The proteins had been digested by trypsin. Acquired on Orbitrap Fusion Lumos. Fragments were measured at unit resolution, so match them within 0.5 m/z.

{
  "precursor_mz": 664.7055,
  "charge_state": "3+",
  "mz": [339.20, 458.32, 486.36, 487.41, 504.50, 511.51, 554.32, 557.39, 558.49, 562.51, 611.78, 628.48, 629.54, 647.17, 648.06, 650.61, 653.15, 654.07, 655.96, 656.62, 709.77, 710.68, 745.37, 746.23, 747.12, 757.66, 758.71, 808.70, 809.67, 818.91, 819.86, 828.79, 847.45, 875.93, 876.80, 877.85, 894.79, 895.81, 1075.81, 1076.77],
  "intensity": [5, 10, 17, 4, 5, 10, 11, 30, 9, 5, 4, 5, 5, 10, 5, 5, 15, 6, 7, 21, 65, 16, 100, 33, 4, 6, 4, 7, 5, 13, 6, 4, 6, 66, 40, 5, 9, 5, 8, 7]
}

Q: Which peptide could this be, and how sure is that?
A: EIGGFAVPDVLHFVPGLPK
Reliability: 99%

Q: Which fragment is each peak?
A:
- b5-H2O, 486.36
- b5-H2O isotope, 487.41
- y5, 511.51
- y10(2+), 554.32
- b6-H2O, 557.39
- b6-H2O isotope, 558.49
- y11(2+), 611.78
- b7-H2O, 656.62
- y13(2+), 709.77
- y14(2+), 745.37
- y7, 757.66
- y15(2+) or b16(2+), 818.91
- y16(2+), 847.45
- y17(2+), 875.93
- y8, 894.79
- y8 isotope, 895.81